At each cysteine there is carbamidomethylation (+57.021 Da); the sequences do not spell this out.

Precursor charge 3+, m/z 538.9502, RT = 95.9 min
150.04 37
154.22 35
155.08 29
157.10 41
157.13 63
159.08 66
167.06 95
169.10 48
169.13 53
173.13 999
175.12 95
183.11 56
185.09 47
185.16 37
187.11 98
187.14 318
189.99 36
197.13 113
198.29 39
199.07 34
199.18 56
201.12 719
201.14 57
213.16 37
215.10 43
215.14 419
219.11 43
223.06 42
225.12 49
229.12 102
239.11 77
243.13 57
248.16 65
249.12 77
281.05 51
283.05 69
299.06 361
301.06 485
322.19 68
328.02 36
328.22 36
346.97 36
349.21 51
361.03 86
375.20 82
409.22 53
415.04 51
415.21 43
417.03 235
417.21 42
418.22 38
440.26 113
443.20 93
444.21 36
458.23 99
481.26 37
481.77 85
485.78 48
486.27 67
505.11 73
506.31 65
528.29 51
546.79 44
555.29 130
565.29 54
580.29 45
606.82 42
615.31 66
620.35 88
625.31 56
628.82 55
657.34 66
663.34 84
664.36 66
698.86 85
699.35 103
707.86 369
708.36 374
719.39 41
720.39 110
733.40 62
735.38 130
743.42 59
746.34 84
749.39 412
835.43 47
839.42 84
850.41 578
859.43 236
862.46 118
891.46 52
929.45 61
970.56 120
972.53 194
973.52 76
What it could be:
* SITGFHLLMEHTTK (very high)
Modifications: none | Backbone bonds with an ion: 11 of 13 | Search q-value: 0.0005 | Organism: Aquifex aeolicus | Observed mass: 1613.829 Da | Cleavage: one end was not made by the enzyme | Order taken from the database: S1-I2, T13-K14
Labelled peaks:
a2: 173.13
b2-H2O: 183.11
b2: 201.12
y2: 248.16
y3: 349.21
internal TGFH: 443.20
y4: 486.27
y9-NH3++: 546.79
y9++: 555.29
b10++: 565.29
y5: 615.31
b6-H2O: 625.31
y10++: 628.82
y11++: 657.34
y12-H2O++: 698.86
y12-NH3++: 699.35
y12++: 707.86
y12++ 13C: 708.36
y6: 746.34
y7: 859.43
y8: 972.53

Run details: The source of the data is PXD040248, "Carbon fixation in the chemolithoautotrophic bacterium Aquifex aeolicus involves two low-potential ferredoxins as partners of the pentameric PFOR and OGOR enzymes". The sample under study is from Aquifex aeolicus. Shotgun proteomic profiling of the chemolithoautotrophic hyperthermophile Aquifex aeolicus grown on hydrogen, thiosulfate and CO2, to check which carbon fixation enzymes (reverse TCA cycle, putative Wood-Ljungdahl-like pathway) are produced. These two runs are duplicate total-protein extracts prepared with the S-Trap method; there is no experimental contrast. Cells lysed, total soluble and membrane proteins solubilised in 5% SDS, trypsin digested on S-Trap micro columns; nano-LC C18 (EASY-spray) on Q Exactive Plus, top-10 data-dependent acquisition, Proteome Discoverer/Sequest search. Experimental condition: strain: VF5; material: cells; medium: SME mineral medium with thiosulfate under H2/CO2; time: late exponential phase; extract: total protein extract (5% SDS), S-Trap digestion. Protein digestion was performed with trypsin. Precursors were fragmented using HCD.